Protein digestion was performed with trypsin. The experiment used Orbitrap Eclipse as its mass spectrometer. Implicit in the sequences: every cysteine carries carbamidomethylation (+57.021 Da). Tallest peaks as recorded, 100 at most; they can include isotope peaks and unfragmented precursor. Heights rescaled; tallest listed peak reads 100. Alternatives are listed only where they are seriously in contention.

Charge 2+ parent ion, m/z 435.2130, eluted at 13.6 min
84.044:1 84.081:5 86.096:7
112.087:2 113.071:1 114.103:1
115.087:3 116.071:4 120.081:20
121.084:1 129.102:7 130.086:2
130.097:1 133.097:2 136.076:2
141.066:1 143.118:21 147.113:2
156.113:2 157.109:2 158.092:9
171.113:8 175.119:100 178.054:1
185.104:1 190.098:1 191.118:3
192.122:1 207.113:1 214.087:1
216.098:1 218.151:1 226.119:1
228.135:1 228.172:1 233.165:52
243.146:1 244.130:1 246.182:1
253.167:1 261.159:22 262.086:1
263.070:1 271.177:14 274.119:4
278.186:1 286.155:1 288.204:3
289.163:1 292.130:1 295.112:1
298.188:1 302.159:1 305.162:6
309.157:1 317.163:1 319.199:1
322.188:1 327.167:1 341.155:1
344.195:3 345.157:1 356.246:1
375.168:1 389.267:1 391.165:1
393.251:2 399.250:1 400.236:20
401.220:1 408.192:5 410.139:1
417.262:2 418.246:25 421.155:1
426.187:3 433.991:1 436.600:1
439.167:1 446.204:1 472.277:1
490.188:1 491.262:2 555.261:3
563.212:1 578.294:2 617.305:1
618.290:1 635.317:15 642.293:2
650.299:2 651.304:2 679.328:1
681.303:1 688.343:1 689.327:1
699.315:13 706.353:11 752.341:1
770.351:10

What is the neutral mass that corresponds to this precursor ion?
868.411 Da = 2 × (m/z − 1.00728).

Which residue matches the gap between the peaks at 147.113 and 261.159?
Measured gap 114.046 versus residue mass 114.043: a match to asparagine (N).

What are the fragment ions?
* 84.081 = imm(K-NH3)
* 120.081 = imm(F)
* 121.084 = imm(F) M+1
* 129.102 = y1-H2O
* 130.086 = y1-NH3
* 143.118 = a2
* 147.113 = y1
* 171.113 = b2
* 216.098 = int AGS
* 228.135 = b3
* 243.146 = y2-H2O
* 244.130 = y2-NH3
* 261.159 = y2
* 274.119 = int GSF-H2O
* 292.130 = int GSF
* 341.155 = y6-H2O(2+)
* 344.195 = y3-CH4SO
* 391.165 = y3-NH3
* 408.192 = y3
* 439.167 = int GSFM[Oxidation]
* 491.262 = y4-CH4SO
* 555.261 = y4
* 578.294 = y5-CH4SO
* 635.317 = y6-CH4SO
* 642.293 = y5
* 681.303 = y6-H2O
* 699.315 = y6
* 706.353 = y7-CH4SO
* 752.341 = y7-H2O
* 770.351 = y7

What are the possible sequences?
VAGSFM[Oxidation]NK 0.99

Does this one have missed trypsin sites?
No, none.

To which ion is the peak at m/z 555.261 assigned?
At m/z 555.261 the ion is y4, which denotes the last 4 residues (FMNK), charge 1+.

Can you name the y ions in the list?
y1, y2, y3, y4, y5, y6 and y7.

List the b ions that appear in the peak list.
b2 and b3.